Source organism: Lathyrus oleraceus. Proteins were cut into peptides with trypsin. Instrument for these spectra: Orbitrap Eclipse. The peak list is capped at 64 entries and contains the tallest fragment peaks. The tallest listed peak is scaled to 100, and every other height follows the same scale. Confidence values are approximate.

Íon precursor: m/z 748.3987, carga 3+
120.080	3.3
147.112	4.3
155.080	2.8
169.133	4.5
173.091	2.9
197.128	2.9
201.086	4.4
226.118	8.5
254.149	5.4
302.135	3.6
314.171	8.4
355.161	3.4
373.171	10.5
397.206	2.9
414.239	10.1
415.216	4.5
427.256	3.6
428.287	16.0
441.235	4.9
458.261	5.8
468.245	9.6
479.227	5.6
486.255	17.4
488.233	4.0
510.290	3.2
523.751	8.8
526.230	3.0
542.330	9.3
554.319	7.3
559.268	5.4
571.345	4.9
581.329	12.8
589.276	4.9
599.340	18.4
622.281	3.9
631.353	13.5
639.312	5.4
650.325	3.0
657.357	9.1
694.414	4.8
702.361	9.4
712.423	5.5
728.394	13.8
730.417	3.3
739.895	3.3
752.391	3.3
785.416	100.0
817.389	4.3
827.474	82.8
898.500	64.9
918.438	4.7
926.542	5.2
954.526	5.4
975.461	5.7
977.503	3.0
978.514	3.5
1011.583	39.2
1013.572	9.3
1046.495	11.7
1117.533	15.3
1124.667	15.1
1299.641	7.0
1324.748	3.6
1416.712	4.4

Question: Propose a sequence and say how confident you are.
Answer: RGM[Oxidation]EVIDTGAALSVPVGGATLGR
Est. probability: 0.99
Not ruled out: none in contention

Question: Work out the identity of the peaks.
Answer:
  254.149 PVG internal
  414.239 y9 2+
  479.227 b9-H2O 2+
  488.233 b9 2+
  523.751 b10 2+
  559.268 b11 2+
  589.276 b5
  631.353 y7
  650.325 b13-H2O 2+
  702.361 b6
  730.417 y8
  817.389 b7
  827.474 y9
  918.438 b8
  926.542 y10
  975.461 b9
  1013.572 y11
  1046.495 b10
  1117.533 b11
  1299.641 b13-H2O
  1416.712 b14
Likely co-fragmented peptide: ATAELLLGADNPAIK, charge 2, m/z 748.92; its peaks: y1 147.112, b2 173.091, b4 373.171, y4 428.287, b5 486.255, y5 542.330, b6 599.340, y6 657.357, b7 712.423, y7 728.394, y8 785.416, y9 898.500, y10 1011.583, y11 1124.667, y13 1324.748